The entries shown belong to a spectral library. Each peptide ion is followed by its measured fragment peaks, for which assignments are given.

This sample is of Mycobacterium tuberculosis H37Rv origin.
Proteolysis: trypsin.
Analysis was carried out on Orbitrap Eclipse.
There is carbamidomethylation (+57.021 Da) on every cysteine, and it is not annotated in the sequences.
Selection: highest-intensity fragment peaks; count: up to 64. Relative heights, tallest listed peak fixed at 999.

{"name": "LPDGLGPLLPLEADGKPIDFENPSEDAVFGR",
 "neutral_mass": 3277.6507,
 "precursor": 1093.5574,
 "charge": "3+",
 "mz_array": [127.086, 129.102, 155.081, 157.134, 175.119, 181.658, 183.149, 185.091, 185.129, 186.125, 211.144, 213.086, 268.166, 270.109, 280.167, 283.138, 324.229, 326.172, 330.192, 336.229, 337.186, 340.187, 342.182, 355.197, 359.205, 362.178, 379.208, 381.252, 383.193, 394.208, 411.223, 412.224, 413.222, 456.229, 457.254, 468.282, 496.281, 500.203, 525.305, 526.253, 549.316, 553.295, 602.282, 621.302, 622.357, 650.358, 711.368, 735.444, 763.432, 848.527, 876.525, 924.391, 977.472, 1023.450, 1091.512, 1202.575, 1220.568, 1337.613, 1367.619, 1434.673, 1482.647, 1484.625, 1549.671, 1692.793],
 "intensity_array": [83, 210, 82, 103, 155, 291, 683, 51, 72, 127, 512, 113, 129, 249, 53, 61, 93, 149, 400, 60, 52, 139, 144, 155, 999, 59, 54, 62, 208, 56, 95, 109, 84, 140, 70, 185, 60, 52, 78, 116, 401, 57, 76, 145, 56, 73, 135, 159, 50, 98, 74, 204, 317, 110, 198, 82, 61, 82, 174, 416, 57, 53, 50, 109],
 "ann": ["", "", "", "", "y1", "", "a2", "", "", "", "b2", "", "internal LGP", "internal PDG", "", "", "internal PLL", "b3", "", "", "", "internal PLE", "", "a4", "", "y3-NH3", "y3", "internal LGPL", "b4", "", "internal PLEA", "", "", "", "", "a5", "b5", "internal PSEDA", "a6", "internal PLEAD", "y5", "b6", "internal PIDFE", "", "a7", "b7", "", "a8", "b8", "a9", "b9", "", "y9", "", "y10", "", "y11", "", "y12", "", "y13", "", "", "y15"]}
Confidence in the match: 99%

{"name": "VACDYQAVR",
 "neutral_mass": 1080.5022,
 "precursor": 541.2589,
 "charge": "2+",
 "mz_array": [113.071, 131.081, 133.043, 136.076, 141.066, 143.118, 159.076, 171.113, 173.129, 175.119, 181.661, 200.139, 204.134, 214.119, 215.048, 232.075, 235.119, 240.134, 256.092, 257.125, 274.188, 276.065, 304.162, 331.144, 344.194, 345.225, 347.103, 354.172, 362.204, 368.194, 372.189, 439.129, 440.253, 447.204, 447.697, 456.207, 461.762, 462.253, 473.285, 485.273, 499.264, 509.251, 561.290, 578.305, 596.317, 618.327, 636.348, 636.466, 652.301, 709.400, 710.361, 711.353, 719.390, 746.384, 751.375, 777.396, 806.421, 823.444, 834.413, 893.407, 894.389, 911.406, 922.512, 982.443],
 "intensity_array": [36, 51, 160, 60, 36, 291, 61, 151, 44, 186, 36, 65, 45, 141, 42, 70, 65, 176, 31, 61, 90, 159, 51, 64, 31, 213, 54, 42, 197, 32, 45, 55, 44, 49, 64, 170, 39, 45, 200, 34, 134, 79, 47, 144, 760, 55, 574, 32, 32, 134, 105, 224, 38, 42, 660, 68, 84, 330, 41, 44, 39, 999, 67, 524],
 "ann": ["", "", "imm. C(cam)", "imm. Y", "", "a2", "", "b2", "", "y1", "", "", "", "", "", "internal AC", "", "", "", "", "y2", "internal CD", "", "b3", "", "y3", "internal ACD", "", "", "", "", "internal CDY", "", "y7-H2O++", "y7-NH3++", "y7++", "", "", "y4", "", "", "", "", "", "", "", "y5", "", "", "", "", "", "", "", "y6", "", "", "", "", "", "", "y7", "", "y8"]}
Confidence in the match: 99%

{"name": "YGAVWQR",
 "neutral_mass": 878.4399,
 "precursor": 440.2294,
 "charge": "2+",
 "mz_array": [110.071, 119.050, 120.081, 129.102, 136.076, 143.118, 147.113, 157.133, 158.092, 171.114, 173.128, 175.119, 181.651, 181.670, 183.113, 183.149, 185.165, 187.108, 193.098, 197.128, 199.108, 200.139, 211.144, 213.087, 213.160, 219.150, 221.093, 227.102, 228.134, 242.150, 244.168, 246.156, 249.160, 267.116, 270.183, 274.189, 284.144, 292.129, 299.209, 313.225, 327.204, 330.192, 333.190, 336.688, 341.218, 363.191, 421.834, 446.273, 447.208, 489.257, 517.312, 539.284, 560.326, 575.319, 588.326, 603.301, 603.834, 632.339, 659.361, 672.369, 716.386, 725.365, 731.410, 785.438],
 "intensity_array": [212, 81, 880, 336, 999, 145, 113, 89, 175, 87, 123, 702, 121, 102, 136, 173, 150, 125, 84, 141, 85, 117, 128, 84, 107, 316, 164, 106, 301, 246, 91, 110, 87, 209, 115, 91, 100, 95, 82, 181, 136, 630, 251, 120, 108, 98, 222, 274, 128, 248, 293, 157, 130, 160, 115, 130, 113, 688, 97, 230, 380, 117, 120, 87],
 "ann": ["", "", "", "", "imm. Y", "", "", "", "y1-NH3", "", "", "y1", "", "", "", "", "", "", "a2", "", "", "", "", "", "", "", "b2", "", "internal GAV", "", "", "", "", "", "", "", "", "b3", "", "", "", "", "", "", "", "", "", "", "", "y3", "", "", "", "", "y4", "", "", "", "y5", "", "y6", "", "", ""]}
Confidence in the match: 99%